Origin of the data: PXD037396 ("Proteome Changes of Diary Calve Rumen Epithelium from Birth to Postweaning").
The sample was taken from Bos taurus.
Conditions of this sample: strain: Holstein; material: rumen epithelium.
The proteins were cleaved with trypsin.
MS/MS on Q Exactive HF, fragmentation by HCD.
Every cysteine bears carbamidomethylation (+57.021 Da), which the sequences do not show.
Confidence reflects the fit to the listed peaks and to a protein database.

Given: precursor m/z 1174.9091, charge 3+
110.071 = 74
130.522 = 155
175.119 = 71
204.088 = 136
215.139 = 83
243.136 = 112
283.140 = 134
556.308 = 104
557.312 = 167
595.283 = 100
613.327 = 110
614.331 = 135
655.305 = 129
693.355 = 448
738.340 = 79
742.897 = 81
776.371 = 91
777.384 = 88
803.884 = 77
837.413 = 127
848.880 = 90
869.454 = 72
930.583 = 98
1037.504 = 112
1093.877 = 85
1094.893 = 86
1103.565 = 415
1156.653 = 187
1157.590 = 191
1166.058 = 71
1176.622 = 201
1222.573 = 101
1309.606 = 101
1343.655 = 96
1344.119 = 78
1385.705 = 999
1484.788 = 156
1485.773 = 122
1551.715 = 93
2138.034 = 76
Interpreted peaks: immonium H 110.071; a2 215.139; b2 243.136; internal-PGQ 283.140; internal-PSSSHV 595.283; y12++ 693.355; b7 738.340; y13++ 742.897; b15++ 776.371; b8 837.413; y7 869.454; b10 1037.504; y9 1103.565; b12 1222.573; y24++ 1343.655; y12 1385.705; y13 1484.788; b15 1551.715; b20 2138.034
Candidates, best first:
* IEPSSSHVAEGQTLDLN(deam)CVVPGQPHAQVTWHK, 70%
* IEPSSSHVAEGQTLDLNCVVPGQPHAQVTWHK at M+1, 15%
* something unlisted, 15%
Either deamidation, or the instrument picked a heavier isotope.
Protein's organism: Bos taurus; Observed mass: 3521.705 Da